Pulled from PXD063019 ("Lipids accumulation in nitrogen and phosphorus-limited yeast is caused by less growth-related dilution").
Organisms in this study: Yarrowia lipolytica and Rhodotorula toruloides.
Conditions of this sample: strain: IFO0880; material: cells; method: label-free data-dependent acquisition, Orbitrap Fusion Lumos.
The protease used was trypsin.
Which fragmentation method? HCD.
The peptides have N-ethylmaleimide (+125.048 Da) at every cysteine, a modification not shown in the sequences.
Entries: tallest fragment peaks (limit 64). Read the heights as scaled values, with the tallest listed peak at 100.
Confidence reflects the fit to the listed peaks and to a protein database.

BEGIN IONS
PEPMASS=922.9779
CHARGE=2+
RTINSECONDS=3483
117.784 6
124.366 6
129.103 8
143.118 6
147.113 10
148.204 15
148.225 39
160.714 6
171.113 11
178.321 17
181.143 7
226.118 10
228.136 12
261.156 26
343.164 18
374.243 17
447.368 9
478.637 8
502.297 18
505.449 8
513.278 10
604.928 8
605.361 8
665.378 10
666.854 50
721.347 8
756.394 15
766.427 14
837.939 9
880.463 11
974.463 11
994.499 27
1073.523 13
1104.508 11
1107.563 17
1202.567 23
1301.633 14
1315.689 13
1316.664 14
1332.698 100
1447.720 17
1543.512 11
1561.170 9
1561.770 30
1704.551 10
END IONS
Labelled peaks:
* 147.113 = y1
* 261.156 = y2
* 374.243 = y3
* 502.297 = y4
* 880.463 = y7
* 994.499 = y8
* 1107.563 = y9
* 1332.698 = y11
* 666.854 = y11^2
* 1447.720 = y12
* 1561.770 = y13
* 837.939 = y14^2
* 171.113 = b2
* 129.103 = y1-18
* 1315.689 = y11-17
* 721.347 = b7-17
* 143.118 = a2
* 226.118 = int(PQ)
* 228.136 = int(IN)
* 343.164 = int(IND)
Best candidate: GLINDPQLNNTYQINK (99%)
Calculated monoisotopic mass: 1843.9428 Da | Bonds covered: 11 of 15 | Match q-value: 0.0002 | Observed mass: 1843.941 Da | Residues the ladder does not order: G1-L2, P6-Q7, N10-Y12